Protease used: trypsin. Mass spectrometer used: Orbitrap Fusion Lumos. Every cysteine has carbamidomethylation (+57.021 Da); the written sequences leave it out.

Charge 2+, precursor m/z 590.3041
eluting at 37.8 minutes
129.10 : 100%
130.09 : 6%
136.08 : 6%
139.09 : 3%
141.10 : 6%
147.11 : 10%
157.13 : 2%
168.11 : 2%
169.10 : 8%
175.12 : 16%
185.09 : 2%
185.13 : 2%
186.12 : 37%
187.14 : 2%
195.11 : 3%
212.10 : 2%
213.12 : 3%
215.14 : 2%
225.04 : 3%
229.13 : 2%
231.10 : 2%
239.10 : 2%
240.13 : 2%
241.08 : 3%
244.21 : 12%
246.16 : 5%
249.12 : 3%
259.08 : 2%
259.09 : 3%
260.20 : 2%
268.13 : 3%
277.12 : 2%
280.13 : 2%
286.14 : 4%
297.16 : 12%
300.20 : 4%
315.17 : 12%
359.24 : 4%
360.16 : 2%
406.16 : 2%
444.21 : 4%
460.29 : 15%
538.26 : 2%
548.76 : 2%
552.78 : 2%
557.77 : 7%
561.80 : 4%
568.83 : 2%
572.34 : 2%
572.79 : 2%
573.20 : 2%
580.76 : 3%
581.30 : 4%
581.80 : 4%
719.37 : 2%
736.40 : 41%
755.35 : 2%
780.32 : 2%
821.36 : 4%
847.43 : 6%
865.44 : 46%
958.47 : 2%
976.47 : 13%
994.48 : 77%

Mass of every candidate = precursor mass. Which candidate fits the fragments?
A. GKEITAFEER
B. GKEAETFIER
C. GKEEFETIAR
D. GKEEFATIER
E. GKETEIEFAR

Candidate C: GKEEFETIAR.

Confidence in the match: 99%
Marked peaks:
y8	994.48
y7	865.44
y6	736.40
b2	186.12
y1	175.12
y4	460.29
y8-H2O	976.47
b3	315.17
b3-H2O	297.16
b2-NH3	169.10
y7-H2O	847.43
y2	246.16
b4	444.21
prec-H2O++ isotope	581.80
prec-H2O++	581.30
y9++	561.80
y3	359.24
internal EE	259.09
internal EF-CO	249.12
internal EE-H2O	241.08
internal TI-CO	187.14
internal IA-CO	157.13
internal TI	215.14
internal EF	277.12
b2-H2O	168.11
internal EEF	406.16
internal ET	231.10
y6-NH3	719.37
y2-NH3	229.13
internal IA	185.13
y9-H2O++	552.78